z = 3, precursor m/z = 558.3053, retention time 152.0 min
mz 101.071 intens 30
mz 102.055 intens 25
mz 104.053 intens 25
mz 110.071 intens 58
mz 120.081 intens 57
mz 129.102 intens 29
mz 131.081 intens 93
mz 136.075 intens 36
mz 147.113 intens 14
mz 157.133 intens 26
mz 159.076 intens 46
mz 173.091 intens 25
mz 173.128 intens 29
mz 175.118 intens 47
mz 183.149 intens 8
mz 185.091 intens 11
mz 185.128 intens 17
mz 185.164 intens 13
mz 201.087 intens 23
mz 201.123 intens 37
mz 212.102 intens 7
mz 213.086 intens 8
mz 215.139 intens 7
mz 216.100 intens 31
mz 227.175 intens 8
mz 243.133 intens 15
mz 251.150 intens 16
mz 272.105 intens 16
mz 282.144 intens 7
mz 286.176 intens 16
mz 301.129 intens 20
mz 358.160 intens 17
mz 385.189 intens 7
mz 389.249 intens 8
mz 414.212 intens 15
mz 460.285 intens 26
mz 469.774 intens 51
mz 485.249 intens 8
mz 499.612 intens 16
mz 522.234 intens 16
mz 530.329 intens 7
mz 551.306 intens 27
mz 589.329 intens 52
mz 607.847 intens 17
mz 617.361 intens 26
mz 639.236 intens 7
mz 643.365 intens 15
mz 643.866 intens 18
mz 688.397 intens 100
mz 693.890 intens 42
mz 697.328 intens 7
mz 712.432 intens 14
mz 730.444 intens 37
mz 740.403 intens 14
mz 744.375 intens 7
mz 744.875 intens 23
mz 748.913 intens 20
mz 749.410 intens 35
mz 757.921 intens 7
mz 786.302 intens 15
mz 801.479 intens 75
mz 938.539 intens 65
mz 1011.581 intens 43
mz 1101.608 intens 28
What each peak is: -
Hits: unassigned
Observed mass: 1671.894 Da

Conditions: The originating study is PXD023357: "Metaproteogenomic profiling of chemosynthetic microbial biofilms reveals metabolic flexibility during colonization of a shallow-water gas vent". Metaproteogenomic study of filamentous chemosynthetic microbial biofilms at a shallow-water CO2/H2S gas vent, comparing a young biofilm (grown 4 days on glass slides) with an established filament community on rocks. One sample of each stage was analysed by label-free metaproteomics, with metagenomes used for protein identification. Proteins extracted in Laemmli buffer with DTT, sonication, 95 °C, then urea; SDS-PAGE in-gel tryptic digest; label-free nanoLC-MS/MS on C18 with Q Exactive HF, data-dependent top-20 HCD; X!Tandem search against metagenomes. Sample conditions: organism: microbial mat metagenome (Epsilon- and Gammaproteobacteria); material: filamentous microbial biofilm; setting: shallow-water marine gas vent, about 3 m depth; extract: total protein, Laemmli buffer and urea, in-gel trypsin digest; method: label-free nanoLC-MS/MS, C18, Q Exactive HF, data-dependent acquisition. Cleaved with trypsin.